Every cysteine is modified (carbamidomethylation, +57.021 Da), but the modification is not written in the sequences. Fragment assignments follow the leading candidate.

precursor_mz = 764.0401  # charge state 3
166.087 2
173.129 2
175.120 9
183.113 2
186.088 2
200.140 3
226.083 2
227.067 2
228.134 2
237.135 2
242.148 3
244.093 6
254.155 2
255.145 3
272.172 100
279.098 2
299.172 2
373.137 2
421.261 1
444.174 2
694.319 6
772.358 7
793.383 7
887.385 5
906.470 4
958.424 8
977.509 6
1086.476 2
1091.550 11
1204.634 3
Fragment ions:
175.120 → y1
186.088 → int AN
200.140 → int NI-28
226.083 → b2-18
227.067 → b2-17
228.134 → int NI
237.135 → int HV
242.148 → int IQ
244.093 → b2
255.145 → y2-17
272.172 → y2
299.172 → int LAN
373.137 → b3
444.174 → b4
694.319 → b6
772.358 → y7
793.383 → b7
887.385 → y8
906.470 → b8
958.424 → y9
977.509 → b9
1086.476 → y10
1091.550 → b10
1204.634 → b11
Call: DQEAIHVLANIQADGNVDDPR, firm
Calculated monoisotopic mass: 2289.0986 Da; Matched intensity: 95%; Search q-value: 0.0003; Protein: Major facilitator superfamily (MFS) profile domain-containing protein (SMACR_03626, A0A8S9A5Y1); Location: 208-228; Organism: Sordaria macrospora; Stretches of unproven order: D1-Q2, I5-H6, G15-D19

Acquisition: Organism of origin: Sordaria macrospora. The sample: material: mycelium, biotin affinity-enriched proteins; medium: Biomalt maize medium. Proteins were cut into peptides with trypsin. These spectra were measured on Q Exactive HF. Note that fragments of known charge are reported as if singly charged.